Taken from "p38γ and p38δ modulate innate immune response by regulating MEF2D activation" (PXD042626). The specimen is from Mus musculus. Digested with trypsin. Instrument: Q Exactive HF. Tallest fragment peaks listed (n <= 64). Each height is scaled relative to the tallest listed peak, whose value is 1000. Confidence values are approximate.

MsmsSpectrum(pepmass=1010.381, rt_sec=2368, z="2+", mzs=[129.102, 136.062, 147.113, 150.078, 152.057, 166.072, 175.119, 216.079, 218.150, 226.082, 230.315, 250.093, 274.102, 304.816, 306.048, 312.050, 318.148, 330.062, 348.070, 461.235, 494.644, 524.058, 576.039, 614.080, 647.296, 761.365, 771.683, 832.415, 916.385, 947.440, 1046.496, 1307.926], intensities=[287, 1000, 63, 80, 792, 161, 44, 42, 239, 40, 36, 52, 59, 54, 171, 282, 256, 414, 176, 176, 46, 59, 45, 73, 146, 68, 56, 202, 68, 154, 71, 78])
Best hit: TGDC(+57.02)S(+79.97)DEEVDGKADGADAK
Posterior probability: 0.85
Modifications: carbamidomethylation on C4 and phosphorylation on S5
Chemical formula: C74H119N22O40PS
Calculated mass: 2018.7412 Da
Explained intensity: 25%
Bonds covered: 8 of 18
From protein: Myosin-9 (Myh9, Q8VDD5)
Location: 1939-1957
Taxon: Mus musculus
Specificity: one end was not made by the enzyme
What each peak is: y1-H2O 129.102, y1 147.113, y2 218.150, b3 274.102, y5 461.235, y7 647.296, y9 832.415, y10 947.440, y11 1046.496